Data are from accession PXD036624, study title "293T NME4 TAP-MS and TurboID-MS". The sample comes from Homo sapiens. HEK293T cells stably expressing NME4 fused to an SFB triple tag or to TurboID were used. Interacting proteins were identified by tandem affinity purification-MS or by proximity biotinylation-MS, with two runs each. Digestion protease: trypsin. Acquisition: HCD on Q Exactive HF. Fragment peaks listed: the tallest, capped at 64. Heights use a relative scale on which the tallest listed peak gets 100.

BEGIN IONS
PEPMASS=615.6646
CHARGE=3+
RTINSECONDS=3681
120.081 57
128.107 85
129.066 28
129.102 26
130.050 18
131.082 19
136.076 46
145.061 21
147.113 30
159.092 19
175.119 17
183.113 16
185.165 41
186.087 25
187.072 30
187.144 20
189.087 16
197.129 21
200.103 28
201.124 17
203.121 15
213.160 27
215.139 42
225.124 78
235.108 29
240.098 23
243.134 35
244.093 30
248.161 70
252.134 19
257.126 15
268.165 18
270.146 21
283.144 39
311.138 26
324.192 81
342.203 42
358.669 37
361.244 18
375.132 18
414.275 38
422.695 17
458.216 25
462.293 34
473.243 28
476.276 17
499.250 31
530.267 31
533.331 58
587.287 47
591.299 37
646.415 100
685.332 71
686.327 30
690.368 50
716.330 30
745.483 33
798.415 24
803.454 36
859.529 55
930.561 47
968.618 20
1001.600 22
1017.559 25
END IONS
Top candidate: (+42.01)-ISVMGGEQAANVLATITK (good)
Mass error: +0.3 ppm | Matched intensity: 56% | Bonds covered: 16 of 17 | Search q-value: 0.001 | Source protein: Methylcrotonoyl-CoA carboxylase beta chain, mitochondrial (MCCC2, Q9HCC0) | Protein positions: 470-487 | Species: Homo sapiens | Measured neutral mass: 1843.972 Da | Stretches of unproven order: I1-S2
Labelled peaks:
128.107 a1
129.102 y1-18
147.113 y1
185.165 int(VL-28)
186.087 int(AN)
187.072 int(GE)
200.103 int(QA)
213.160 int(VL)
215.139 a2
225.124 b2-18
243.134 b2
244.093 int(GGE)
248.161 y2
257.126 int(AAN)
324.192 b3-18
342.203 b3
361.244 y3
375.132 int(MGGE)
462.293 y4
473.243 b4
530.267 b5
533.331 y5
587.287 b6
646.415 y6
716.330 b7
745.483 y7
859.529 y8
930.561 y9
1001.600 y10